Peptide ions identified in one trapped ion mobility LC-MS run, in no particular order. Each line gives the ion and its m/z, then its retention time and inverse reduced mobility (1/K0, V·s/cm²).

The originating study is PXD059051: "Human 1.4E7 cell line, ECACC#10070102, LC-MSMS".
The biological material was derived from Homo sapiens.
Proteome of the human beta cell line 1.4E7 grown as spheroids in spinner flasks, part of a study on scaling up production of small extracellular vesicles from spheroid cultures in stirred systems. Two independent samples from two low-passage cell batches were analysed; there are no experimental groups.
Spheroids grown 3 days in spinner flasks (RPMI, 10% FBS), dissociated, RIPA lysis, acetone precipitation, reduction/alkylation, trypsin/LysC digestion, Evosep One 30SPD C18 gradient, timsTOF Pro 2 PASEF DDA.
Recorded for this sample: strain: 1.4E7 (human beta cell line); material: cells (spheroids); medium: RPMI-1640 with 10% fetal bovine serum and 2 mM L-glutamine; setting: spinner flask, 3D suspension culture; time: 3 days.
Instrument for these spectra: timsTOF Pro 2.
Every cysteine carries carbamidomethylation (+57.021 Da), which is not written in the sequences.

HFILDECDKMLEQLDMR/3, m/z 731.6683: 34.3 min, 1/K0 0.970
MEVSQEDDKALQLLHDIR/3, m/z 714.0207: 32.5 min, 1/K0 0.955
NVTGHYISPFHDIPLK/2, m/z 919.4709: 26.8 min, 1/K0 1.136
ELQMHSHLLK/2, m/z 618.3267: 12.0 min, 1/K0 0.937
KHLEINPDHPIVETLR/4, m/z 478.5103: 18.8 min, 1/K0 0.836
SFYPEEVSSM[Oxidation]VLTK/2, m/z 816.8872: 30.3 min, 1/K0 1.035
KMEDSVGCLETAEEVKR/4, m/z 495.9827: 16.4 min, 1/K0 0.771
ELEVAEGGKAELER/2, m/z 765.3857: 15.1 min, 1/K0 1.088
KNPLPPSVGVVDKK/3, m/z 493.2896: 13.1 min, 1/K0 0.814
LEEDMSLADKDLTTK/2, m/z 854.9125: 20.8 min, 1/K0 1.056
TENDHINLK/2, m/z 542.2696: 8.2 min, 1/K0 0.835
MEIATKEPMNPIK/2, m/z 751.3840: 18.3 min, 1/K0 1.041
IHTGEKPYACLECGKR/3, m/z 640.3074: 9.1 min, 1/K0 0.917
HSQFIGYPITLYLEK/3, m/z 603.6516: 36.2 min, 1/K0 0.897
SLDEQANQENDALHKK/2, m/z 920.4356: 8.3 min, 1/K0 1.086
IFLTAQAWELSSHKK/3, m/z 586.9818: 27.1 min, 1/K0 0.833
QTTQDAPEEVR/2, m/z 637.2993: 7.8 min, 1/K0 0.940
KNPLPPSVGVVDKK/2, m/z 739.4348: 12.9 min, 1/K0 0.987
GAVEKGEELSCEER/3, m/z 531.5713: 9.2 min, 1/K0 0.826
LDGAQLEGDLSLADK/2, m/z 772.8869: 31.1 min, 1/K0 1.017
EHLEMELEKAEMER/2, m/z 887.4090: 20.7 min, 1/K0 1.138
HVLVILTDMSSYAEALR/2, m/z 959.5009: 39.9 min, 1/K0 1.203
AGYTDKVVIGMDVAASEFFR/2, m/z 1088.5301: 41.0 min, 1/K0 1.237
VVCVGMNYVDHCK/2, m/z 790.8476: 17.9 min, 1/K0 1.086
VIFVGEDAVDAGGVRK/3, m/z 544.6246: 23.3 min, 1/K0 0.820
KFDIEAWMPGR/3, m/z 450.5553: 33.9 min, 1/K0 0.773
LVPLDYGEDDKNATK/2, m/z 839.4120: 17.9 min, 1/K0 1.133
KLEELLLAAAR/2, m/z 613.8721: 30.5 min, 1/K0 0.932
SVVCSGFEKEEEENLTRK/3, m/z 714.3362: 17.8 min, 1/K0 0.935
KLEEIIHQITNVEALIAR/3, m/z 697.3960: 41.3 min, 1/K0 0.870
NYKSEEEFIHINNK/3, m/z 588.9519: 16.5 min, 1/K0 0.866
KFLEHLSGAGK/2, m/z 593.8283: 10.3 min, 1/K0 0.904
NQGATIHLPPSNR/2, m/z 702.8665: 13.6 min, 1/K0 0.982
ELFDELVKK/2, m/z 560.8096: 26.7 min, 1/K0 0.863
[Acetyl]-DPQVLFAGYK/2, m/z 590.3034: 6.0 min, 1/K0 0.890
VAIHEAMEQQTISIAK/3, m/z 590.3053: 20.6 min, 1/K0 0.855
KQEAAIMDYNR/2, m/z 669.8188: 12.1 min, 1/K0 0.934
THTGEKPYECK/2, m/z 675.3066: 4.4 min, 1/K0 0.925
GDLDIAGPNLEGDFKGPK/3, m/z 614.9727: 28.9 min, 1/K0 0.867
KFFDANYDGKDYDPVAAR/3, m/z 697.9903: 22.6 min, 1/K0 0.905
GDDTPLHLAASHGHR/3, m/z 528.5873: 10.4 min, 1/K0 0.834
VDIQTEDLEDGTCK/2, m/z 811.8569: 18.5 min, 1/K0 1.035
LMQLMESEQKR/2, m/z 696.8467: 16.0 min, 1/K0 1.005
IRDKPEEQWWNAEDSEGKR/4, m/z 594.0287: 15.6 min, 1/K0 0.866
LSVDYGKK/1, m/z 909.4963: 8.8 min, 1/K0 1.240
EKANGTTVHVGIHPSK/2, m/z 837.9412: 7.2 min, 1/K0 1.062
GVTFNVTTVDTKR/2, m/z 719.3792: 19.4 min, 1/K0 1.023
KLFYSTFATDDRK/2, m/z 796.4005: 18.3 min, 1/K0 1.041
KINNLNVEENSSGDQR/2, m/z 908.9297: 9.8 min, 1/K0 1.092
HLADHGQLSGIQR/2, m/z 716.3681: 9.4 min, 1/K0 1.009
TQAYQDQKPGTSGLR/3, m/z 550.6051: 8.5 min, 1/K0 0.800